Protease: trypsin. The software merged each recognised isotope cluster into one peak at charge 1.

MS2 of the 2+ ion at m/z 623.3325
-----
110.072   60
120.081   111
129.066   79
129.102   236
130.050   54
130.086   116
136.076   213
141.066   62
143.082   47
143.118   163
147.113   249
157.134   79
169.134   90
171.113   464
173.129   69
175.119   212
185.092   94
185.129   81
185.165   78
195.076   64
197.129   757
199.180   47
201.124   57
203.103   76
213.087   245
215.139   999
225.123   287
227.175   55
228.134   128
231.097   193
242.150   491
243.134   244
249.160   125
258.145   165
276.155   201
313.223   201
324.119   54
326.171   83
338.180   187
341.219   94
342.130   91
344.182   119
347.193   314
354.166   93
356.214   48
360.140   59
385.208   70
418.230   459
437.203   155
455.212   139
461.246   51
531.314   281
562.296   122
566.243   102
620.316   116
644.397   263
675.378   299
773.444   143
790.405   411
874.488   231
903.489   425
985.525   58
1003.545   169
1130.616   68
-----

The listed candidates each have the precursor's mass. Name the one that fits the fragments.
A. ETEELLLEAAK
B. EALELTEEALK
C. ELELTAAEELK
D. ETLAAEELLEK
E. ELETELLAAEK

Option E: ELETELLAAEK. b and y ions matched to peaks: 6 for A, 1 for B, 4 for C, 4 for D and 9 for E.

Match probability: 0.99
Ions assigned: 129.102 (y1-H2O) | 130.086 (y1-NH3) | 147.113 (y1) | 215.139 (a2) | 225.123 (b2-H2O) | 243.134 (b2) | 258.145 (y2-H2O) | 276.155 (y2) | 342.130 (ETE-H2O internal) | 344.182 (a3) | 347.193 (y3) | 354.166 (b3-H2O) | 360.140 (ETE internal) | 385.208 (LAAE internal) | 418.230 (y4) | 455.212 (b4-H2O) | 531.314 (y5) | 644.397 (y6) | 773.444 (y7) | 874.488 (y8) | 985.525 (y9-H2O)